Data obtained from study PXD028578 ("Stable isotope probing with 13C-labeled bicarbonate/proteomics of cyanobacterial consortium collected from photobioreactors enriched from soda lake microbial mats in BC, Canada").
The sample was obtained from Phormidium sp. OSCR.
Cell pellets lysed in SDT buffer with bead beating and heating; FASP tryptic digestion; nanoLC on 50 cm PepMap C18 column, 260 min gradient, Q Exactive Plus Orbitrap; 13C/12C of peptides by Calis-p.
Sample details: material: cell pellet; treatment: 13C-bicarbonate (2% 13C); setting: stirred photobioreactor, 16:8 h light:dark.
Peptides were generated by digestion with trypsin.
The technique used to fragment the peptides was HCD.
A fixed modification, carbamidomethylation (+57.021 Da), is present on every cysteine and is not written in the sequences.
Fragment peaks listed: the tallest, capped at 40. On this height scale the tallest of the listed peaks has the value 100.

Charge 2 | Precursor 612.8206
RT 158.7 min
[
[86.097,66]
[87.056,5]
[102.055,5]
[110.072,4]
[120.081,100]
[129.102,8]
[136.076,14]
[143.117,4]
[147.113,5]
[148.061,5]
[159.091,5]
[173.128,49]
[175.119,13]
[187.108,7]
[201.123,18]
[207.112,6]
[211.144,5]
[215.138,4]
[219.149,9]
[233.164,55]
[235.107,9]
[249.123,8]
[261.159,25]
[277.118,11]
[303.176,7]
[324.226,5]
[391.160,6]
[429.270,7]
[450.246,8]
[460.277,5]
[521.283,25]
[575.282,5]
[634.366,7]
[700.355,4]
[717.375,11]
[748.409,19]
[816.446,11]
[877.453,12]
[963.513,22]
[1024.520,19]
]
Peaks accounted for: 175.12 [y1], 303.18 [y3], 450.25 [y4], 521.28 [y5], 634.37 [y6], 748.41 [y7], 877.45 [y8], 1024.52 [y9], 201.12 [b2], 173.13 [a2], 233.16 [int IF-CO], 249.12 [int FE-CO], 261.16 [int IF], 277.12 [int FE], 391.16 [int FEN], 86.10 [imm L/I], 87.06 [imm N], 102.06 [imm E], 120.08 [imm F]
Best match: SIFENIAFGAR (0.99)
Modifications: none | Chemical formula: C56H85N15O16 | Calculated monoisotopic mass: 1223.6299 Da | Precursor error: -2.6 ppm | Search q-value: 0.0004 | Observed mass: 1223.627 Da